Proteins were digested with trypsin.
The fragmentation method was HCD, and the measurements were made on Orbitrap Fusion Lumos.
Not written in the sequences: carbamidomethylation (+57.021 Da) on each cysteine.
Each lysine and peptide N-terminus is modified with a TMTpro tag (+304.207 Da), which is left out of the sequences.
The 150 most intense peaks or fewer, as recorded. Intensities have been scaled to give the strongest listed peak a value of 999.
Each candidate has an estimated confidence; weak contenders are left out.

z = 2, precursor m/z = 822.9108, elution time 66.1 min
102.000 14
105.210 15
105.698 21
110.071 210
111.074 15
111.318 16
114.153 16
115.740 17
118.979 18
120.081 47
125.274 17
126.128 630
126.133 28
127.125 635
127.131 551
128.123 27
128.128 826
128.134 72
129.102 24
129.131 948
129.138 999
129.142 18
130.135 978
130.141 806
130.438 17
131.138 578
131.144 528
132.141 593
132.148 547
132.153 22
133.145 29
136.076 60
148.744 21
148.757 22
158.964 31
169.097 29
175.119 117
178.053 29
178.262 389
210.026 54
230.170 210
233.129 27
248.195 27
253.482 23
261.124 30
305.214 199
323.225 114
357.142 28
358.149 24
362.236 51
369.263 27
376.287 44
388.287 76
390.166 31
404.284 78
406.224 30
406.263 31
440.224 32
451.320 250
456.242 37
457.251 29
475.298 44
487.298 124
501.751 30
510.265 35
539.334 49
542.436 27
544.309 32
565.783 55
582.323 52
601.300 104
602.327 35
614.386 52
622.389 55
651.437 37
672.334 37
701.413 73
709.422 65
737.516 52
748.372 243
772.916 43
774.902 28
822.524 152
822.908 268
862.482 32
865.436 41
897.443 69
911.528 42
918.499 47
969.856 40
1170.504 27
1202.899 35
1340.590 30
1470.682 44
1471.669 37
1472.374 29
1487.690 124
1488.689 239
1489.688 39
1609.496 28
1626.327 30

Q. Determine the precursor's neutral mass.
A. By the relation M = (m/z − 1.00728) × 2, M is 1643.807 Da.

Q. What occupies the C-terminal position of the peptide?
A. R, that is, arginine.

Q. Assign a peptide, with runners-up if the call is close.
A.
- GLFCDFGSPANR (0.99)

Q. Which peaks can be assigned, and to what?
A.
175.119 → y1
457.251 → y4
601.300 → y6
748.372 → y7
1170.504 → y10
362.236 → b1
622.389 → b3
897.443 → b5
440.224 → y4-NH3
822.908 → precursor 2+
120.081 → imm(F)
305.214 → whole tag
126.128 → reporter ion
126.133 → reporter ion
127.125 → reporter ion
127.131 → reporter ion
128.123 → reporter ion
128.128 → reporter ion
128.134 → reporter ion
129.131 → reporter ion
129.138 → reporter ion
129.142 → reporter ion
130.135 → reporter ion
130.141 → reporter ion
131.138 → reporter ion
131.144 → reporter ion
132.141 → reporter ion
132.148 → reporter ion
132.153 → reporter ion
133.145 → reporter ion

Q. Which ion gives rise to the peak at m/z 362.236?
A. The ion b1 gives the peak at m/z 362.236; it corresponds to the first residue (G), charge 1+.

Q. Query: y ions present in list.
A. y1, y4, y6, y7 and y10.

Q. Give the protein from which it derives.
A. CCN family member 2 (Ccn2, P29268), residues 78 to 89.

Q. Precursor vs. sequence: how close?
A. The m/z should be 822.9098 in theory, so the error is +1.2 ppm.